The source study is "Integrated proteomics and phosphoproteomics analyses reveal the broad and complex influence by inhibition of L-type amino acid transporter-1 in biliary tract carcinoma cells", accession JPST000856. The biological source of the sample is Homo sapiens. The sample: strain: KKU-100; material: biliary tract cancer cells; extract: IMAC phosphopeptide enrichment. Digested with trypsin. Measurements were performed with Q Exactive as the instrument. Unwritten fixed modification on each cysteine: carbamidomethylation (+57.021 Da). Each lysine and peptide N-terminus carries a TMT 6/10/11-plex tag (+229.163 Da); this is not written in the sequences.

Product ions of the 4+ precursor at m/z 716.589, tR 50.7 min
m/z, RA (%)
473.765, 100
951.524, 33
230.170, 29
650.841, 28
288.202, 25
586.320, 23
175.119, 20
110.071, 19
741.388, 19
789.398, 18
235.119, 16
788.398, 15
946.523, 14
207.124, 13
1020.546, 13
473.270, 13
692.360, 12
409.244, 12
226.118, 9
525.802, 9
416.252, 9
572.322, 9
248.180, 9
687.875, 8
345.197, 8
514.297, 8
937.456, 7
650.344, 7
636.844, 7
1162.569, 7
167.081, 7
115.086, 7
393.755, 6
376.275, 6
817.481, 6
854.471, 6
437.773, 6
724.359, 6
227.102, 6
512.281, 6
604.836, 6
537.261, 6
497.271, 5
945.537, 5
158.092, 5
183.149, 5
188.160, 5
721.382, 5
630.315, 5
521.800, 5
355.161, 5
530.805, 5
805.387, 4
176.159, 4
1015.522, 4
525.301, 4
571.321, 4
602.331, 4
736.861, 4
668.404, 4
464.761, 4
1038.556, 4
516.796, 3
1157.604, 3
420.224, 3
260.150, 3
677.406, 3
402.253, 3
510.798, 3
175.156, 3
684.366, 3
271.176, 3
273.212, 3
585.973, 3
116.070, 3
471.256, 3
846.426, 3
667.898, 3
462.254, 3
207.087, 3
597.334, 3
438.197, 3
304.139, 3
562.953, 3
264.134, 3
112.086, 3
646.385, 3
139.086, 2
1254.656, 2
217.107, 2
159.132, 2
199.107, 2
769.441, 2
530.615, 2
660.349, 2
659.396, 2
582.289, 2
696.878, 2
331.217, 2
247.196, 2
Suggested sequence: DKEDPQEM(ox)PHS(ph)PLGSM(ox)PEIR (0.99)
Mods: oxidation on M8, phosphorylation on S11 and oxidation on M16 | Cleavages seen: 11 of 19 | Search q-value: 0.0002 | From protein: Sp110 nuclear body protein (SP110, Q9HB58) | Residues: 234-253 | Taxon: Homo sapiens | Observed mass: 2862.327 Da | Order taken from the database: K2-E3, P5-Q6, P9-S11, P12-L13, G14-M16, P17-E18
Peak labels: 175.119 [y1], 288.202 [y2], 514.297 [y4], 805.387 [y7], 1015.522 [y9], 345.197 [b1], 416.252 [b3²⁺], 946.523 [b4], 473.765 [b4²⁺], 586.320 [b6²⁺], 650.841 [b7²⁺], 724.359 [b8²⁺], 158.092 [y1-NH3], 271.176 [y2-NH3], 497.271 [y4-NH3], 597.334 [y5-CH4SO], 684.366 [y6-CH4SO], 741.388 [y7-CH4SO], 854.471 [y8-CH4SO], 951.524 [y9-CH4SO], 464.761 [b4-H2O²⁺], 355.161 [internal-PQE], 602.331 [internal-KED], 110.071 [H immonium], 112.086 [R-NH3 immonium], 230.170 [intact tag]